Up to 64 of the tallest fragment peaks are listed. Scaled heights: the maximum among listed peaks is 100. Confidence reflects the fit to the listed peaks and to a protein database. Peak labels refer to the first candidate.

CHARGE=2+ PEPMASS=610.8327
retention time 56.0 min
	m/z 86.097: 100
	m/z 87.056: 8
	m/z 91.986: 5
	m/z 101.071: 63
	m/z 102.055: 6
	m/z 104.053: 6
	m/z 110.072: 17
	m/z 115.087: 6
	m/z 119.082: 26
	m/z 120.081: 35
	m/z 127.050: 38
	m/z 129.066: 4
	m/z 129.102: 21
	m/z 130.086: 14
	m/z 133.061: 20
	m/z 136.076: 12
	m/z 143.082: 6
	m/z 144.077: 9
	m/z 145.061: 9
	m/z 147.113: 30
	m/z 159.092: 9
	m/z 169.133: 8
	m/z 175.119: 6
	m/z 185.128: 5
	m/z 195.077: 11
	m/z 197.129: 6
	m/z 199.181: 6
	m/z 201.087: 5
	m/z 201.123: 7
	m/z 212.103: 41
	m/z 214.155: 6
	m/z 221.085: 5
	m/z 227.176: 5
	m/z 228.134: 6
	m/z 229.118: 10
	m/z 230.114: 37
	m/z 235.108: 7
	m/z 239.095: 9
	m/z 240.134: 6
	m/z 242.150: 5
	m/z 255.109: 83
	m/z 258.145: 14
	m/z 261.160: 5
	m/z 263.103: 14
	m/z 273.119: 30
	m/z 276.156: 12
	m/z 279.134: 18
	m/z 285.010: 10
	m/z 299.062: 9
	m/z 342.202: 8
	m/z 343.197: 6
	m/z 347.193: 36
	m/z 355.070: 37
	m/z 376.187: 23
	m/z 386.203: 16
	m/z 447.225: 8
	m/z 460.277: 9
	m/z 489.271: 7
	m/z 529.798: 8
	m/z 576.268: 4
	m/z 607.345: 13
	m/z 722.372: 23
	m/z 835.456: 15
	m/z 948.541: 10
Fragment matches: 147.113 y1 | 276.156 y2 | 347.193 y3 | 460.277 y4 | 607.345 y5 | 722.372 y6 | 835.456 y7 | 948.541 y8 | 145.061 b1 | 273.119 b2 | 386.203 b3 | 129.102 y1-H2O | 130.086 y1-NH3 | 258.145 y2-H2O | 529.798 y9-H2O^2+ | 255.109 b2-H2O | 185.128 internal-IA | 199.181 internal-LI-CO | 201.087 internal-AE | 201.123 internal-ID-CO | 214.155 internal-QL-CO | 227.176 internal-LI | 229.118 internal-ID | 235.108 internal-DF-CO | 242.150 internal-QL | 261.160 internal-FI | 263.103 internal-DF | 342.202 internal-LID | 376.187 internal-IDF | 447.225 internal-DFIA | 489.271 internal-LIDF | 86.097 immonium L/I | 101.071 immonium Q | 102.055 immonium E | 120.081 immonium F
Sequence: (carb)-TQLIDFIAEK
Match confidence: 0.90
Monoisotopic mass: 1219.6449 Da; Intensity explained: 63%; Bonds covered: 9 of 9; From protein: DNA-binding protein HU-alpha (hupA, A0A191W6X7); Residues: 4-13; Residues the ladder does not order: none

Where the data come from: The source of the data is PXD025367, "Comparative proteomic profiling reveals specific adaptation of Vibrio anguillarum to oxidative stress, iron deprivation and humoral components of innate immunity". The sample derives from Vibrio anguillarum. The digest was prepared with trypsin. The measurements used Q Exactive as the mass spectrometer and HCD for fragmentation.